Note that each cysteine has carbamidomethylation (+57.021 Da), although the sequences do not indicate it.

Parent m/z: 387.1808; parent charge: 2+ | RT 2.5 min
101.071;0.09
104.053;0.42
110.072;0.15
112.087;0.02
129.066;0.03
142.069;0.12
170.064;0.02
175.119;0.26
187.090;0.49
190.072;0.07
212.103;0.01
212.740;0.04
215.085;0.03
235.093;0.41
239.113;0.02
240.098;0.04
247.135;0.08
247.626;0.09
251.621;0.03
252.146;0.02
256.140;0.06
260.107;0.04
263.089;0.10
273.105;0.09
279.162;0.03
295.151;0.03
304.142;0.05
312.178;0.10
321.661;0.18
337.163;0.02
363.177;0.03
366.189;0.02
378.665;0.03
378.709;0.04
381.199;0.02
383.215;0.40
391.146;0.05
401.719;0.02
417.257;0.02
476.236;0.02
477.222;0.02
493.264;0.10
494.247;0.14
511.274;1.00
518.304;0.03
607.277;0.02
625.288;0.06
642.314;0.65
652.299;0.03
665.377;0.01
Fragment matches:
m/z 175.119: y1+
m/z 312.178: y2+
m/z 383.215: y3+
m/z 511.274: y4+
m/z 256.140: y4++
m/z 642.314: y5+
m/z 321.661: y5++
m/z 263.089: b2+
m/z 391.146: b3+
m/z 295.151: y2-NH3+
m/z 366.189: y3-NH3+
m/z 493.264: y4-H2O+
m/z 494.247: y4-NH3+
m/z 247.626: y4-NH3++
m/z 625.288: y5-NH3+
m/z 235.093: a2+
m/z 378.665: precursor-NH3++
m/z 260.107: int(MQ)
m/z 337.163: int(QAH)
m/z 101.071: imm. Q
m/z 104.053: imm. M
m/z 110.072: imm. H
m/z 112.087: imm. R-NH3
Sequence: MMQAHR - high
PTMs: none
Theoretical neutral mass: 772.3472 Da
Error: -0.3 ppm
Backbone bonds with an ion: 5 of 5
Precursor neutral mass: 772.347 Da
Order not shown by the fragments: none

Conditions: Sample origin: Homo sapiens. Protein digestion was performed with trypsin. Tandem mass spectra were obtained by HCD.